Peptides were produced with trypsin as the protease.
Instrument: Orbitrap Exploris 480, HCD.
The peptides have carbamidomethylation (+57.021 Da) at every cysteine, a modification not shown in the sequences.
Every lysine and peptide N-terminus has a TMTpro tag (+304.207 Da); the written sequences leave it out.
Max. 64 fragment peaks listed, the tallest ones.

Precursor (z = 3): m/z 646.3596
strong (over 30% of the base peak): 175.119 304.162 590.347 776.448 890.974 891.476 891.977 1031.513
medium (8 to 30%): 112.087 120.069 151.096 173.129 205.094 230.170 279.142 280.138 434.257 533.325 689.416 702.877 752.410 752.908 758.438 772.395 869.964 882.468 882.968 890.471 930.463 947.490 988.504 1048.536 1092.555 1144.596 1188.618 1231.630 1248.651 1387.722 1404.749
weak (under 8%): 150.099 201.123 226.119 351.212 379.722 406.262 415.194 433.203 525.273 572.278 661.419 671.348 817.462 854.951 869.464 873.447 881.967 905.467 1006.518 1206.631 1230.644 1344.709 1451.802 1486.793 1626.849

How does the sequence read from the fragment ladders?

For precursor m/z 646.3596 and charge 3+: neutral mass 1936.057 Da.

From a start of water plus a proton (19.018), the y ions read from the C-terminal end:
y1 175.119: +156.101 = R
y2 304.162: +129.043 = E
y3 433.203: +129.041 = E
y? 890.471: +457.268 = an unread stretch
y? 947.490: +57.019 = G
y? 1048.536: +101.046 = T
y? 1248.651: +200.115 = a gap that could be L/I + S, or T + V
y? 1404.749: +156.098 = a gap that could be R, or G + V
From: last y ion; to: whole peptide (MH+); difference: 532.32 = a gap that could be D + L/I, or E + V, or M + P, after taking off the terminal +304.21

b-ion ladder, read starting at the N-terminus, from a single proton (1.007):
b1 434.257: +433.250 = E with the terminal +304.21
b2 533.325: +99.068 = V
b3 590.347: +57.022 = G
b4 689.416: +99.069 = V
b5 776.448: +87.032 = S

The complement of y 1048.536 lies 113.09 from b 776.448: L/I

So far the sequence reads EVGVSLTG[457.268 Da]EER, with masses in place of the unread parts. Mass does not tell L from I, so L stands for either.

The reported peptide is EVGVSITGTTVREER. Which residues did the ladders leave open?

457.268 = TTVR (calculated 457.265)
Peptide mass: 1936.055 Da (calculated).

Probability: 99%
Peaks accounted for: 175.119 is y1, 304.162 is y2, 590.347 is b3, 1031.513 is y9-NH3, 776.448 is b5, 434.257 is b1, 689.416 is b4, 930.463 is y8-NH3, 1231.630 is y11-NH3, 758.438 is b5-H2O, 752.908 is y14++ iso1, 752.410 is y14++, 173.129 is int(SI-CO), 533.325 is b2, 890.471 is y7, 1248.651 is y11, 1387.722 is y13-NH3, 112.087 is R-NH3 immonium, 702.877 is y13++, 1048.536 is y9, 1144.596 is y10-NH3, 772.395 is y6-NH3, 1404.749 is y13, 947.490 is y8, 661.419 is a4, 201.123 is int(SI), 671.348 is y5-NH3, 572.278 is y4-NH3, 873.447 is y7-NH3, 433.203 is y3, 1486.793 is y14-NH3, 406.262 is a1, 1230.644 is y11-H2O, 415.194 is y3-H2O, 817.462 is b13++